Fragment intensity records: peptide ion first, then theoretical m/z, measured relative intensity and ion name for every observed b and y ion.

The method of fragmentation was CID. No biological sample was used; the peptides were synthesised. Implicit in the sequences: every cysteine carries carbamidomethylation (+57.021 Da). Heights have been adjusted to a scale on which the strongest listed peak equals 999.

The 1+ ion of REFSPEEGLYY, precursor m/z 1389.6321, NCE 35
433.219 25 b3
458.229 2 y3
515.250 2 y4
520.251 67 b4
617.304 41 b5
644.293 6 y5
746.347 622 b6
773.335 1 y6
870.388 59 y7
875.389 999 b7
932.411 88 b8
957.420 16 y8
1045.495 117 b9
1104.488 12 y9
1208.558 391 b10
1233.531 9 y10

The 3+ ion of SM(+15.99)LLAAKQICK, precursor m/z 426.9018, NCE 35
147.113 14 y1
154.075 73 y2++
235.075 86 b2
274.647 8 y4++
307.143 13 y2
338.694 35 y5++
348.159 51 b3
366.210 8 b7++
374.213 47 y6++
409.731 103 y7++
420.228 161 y3
430.239 1 b8++
461.243 11 b4
466.273 198 y8++
486.781 4 b9++
522.815 999 y9++
532.280 20 b5
548.286 44 y4
596.333 75 y10++
603.317 56 b6
676.381 9 y5
731.412 6 b7
747.418 7 y6
818.455 11 y7
859.471 4 b8
931.539 1 y8
972.555 1 b9

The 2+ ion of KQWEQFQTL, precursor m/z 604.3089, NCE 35
233.150 280 y2
257.161 28 b2
350.674 2 b5++
361.208 89 y3
424.208 17 b6++
443.240 126 b3
488.238 87 b7++
508.277 188 y4
538.762 999 b8++
572.283 242 b4
636.335 111 y5
700.341 334 b5
765.378 77 y6
847.410 294 b6
951.457 82 y7
975.468 645 b7
1076.516 57 b8
1079.516 3 y8

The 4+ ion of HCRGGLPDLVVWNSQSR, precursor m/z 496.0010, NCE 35
152.071 3 b3+++
171.078 27 b4+++
175.119 76 y1
190.085 1 b5+++
239.124 26 y4++
256.113 18 b4++
260.131 25 b7+++
262.151 67 y2
284.624 56 b5++
296.146 68 y5++
298.097 23 b2
298.473 23 b8+++
336.168 12 b9+++
341.166 37 b6++
369.191 69 b10+++
389.186 234 y6++
390.210 88 y3
402.213 342 b11+++
438.720 385 y7++
447.206 83 b8++
454.198 56 b3
464.240 370 b12+++
477.242 872 y4
488.254 294 y8++
503.748 253 b9++
511.219 21 b4
531.265 138 b14+++
544.796 28 y9++
553.282 999 b10++
568.241 53 b5
591.284 224 y5
602.816 697 b11++
602.962 697 b16+++
615.313 84 y16+++
650.836 170 y11++
695.856 160 b12++
707.378 23 y12++
752.878 78 b13++
764.399 90 y14++
777.364 198 y6
778.378 59 b7
796.394 20 b14++
860.423 7 b15++
876.432 67 y7
893.405 10 b8
975.501 4 y8

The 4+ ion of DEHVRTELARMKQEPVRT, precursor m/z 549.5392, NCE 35
188.121 4 y3++
213.107 17 b5+++
236.648 65 y4++
241.106 9 b4++
245.077 46 b2
276.167 29 y2
286.500 7 y7+++
301.169 8 y5++
319.156 70 b5++
327.498 7 b8+++
330.180 6 y8+++
351.177 8 b9+++
365.198 53 y6++
369.680 30 b6++
375.235 36 y3
382.136 131 b3
382.213 131 y9+++
403.211 27 b10+++
429.246 18 y7++
434.201 95 b7++
443.587 145 y11+++
472.288 537 y4
481.204 79 b4
486.601 219 y12+++
494.766 41 y8++
520.284 143 y13+++
526.262 143 b9++
532.275 151 b13+++
572.318 619 y14+++
572.816 619 y9++
575.290 371 b14+++
601.330 115 y5
604.313 71 b10++
608.335 108 y10++
637.305 47 b5
640.663 30 b16+++
651.027 999 y16+++
664.877 308 y11++
669.833 41 b11++
694.041 60 y17+++
729.389 123 y6
729.398 123 y12++
733.880 228 b12++
738.353 26 b6
779.922 157 y13++
797.910 16 b13++
857.484 27 y7
862.431 58 b14++
867.396 33 b7
907.507 4 y15++
960.491 5 b16++
980.480 8 b8
988.524 9 y8
1038.542 1 b17++
1040.558 1 y17++
1051.517 1 b9
1207.618 1 b10

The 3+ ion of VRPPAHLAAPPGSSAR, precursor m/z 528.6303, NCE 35
167.098 1 y3++
175.119 4 y1
177.118 1 b3++
239.124 14 y5++
246.156 2 y2
256.177 19 b2
261.163 1 b5++
287.651 28 y6++
329.693 150 b6++
333.188 2 y3
336.177 423 y7++
353.230 2 b3
386.235 324 b7++
420.220 5 y4
421.753 344 b8++
450.282 6 b4
457.272 999 b9++
463.756 18 y10++
477.242 18 y5
505.798 38 b10++
521.319 24 b5
554.325 7 b11++
574.294 115 y6
582.835 3 b12++
616.331 3 y13++
626.352 1 b13++
658.378 69 b6
664.857 57 y14++
669.867 3 b14++
671.347 529 y7
705.386 4 b15++
742.384 169 y8
771.462 3 b7
813.421 189 y9
842.500 16 b8
913.537 151 b9
926.505 27 y10
1063.564 1 y11
1134.601 1 y12